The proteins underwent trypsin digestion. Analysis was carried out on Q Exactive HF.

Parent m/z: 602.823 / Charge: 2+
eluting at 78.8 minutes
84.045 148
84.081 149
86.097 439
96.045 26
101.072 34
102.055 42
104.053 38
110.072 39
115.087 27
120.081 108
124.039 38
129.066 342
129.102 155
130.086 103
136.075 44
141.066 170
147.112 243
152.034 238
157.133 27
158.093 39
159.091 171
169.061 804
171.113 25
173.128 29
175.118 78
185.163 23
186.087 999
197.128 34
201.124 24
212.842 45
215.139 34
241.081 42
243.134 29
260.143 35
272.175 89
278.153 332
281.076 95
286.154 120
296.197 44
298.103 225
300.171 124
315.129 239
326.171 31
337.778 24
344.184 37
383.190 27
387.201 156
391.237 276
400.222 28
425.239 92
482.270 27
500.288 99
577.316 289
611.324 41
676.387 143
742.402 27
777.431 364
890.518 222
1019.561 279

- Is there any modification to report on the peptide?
  The answer is no.

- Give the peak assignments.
  E-H2O immonium (84.045), K-NH3 immonium (84.081), L/I immonium (86.097), Q immonium (101.072), E immonium (102.055), M immonium (104.053), y1-H2O (129.102), y1-NH3 (130.086), y1 (147.112), a2 (158.093), W immonium (159.091), b2-NH3 (169.061), internal TV-CO (173.128), b2 (186.087), internal LT-H2O (197.128), internal TV (201.124), internal LT (215.139), internal EL (243.134), y2-H2O (260.143), internal WI-CO (272.175), y2 (278.153), internal VW (286.154), b3-NH3 (298.103), internal WI (300.171), b3 (315.129), internal TVW (387.201), y3 (391.237), internal LTVW (500.288), y4 (577.316), y5 (676.387), y6 (777.431), y7 (890.518), y8 (1019.561)

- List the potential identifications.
  1. GQELTVWIMK: 99%

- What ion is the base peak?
  That peak, m/z 186.087, is b2: the first 2 residues (GQ), charge 1+.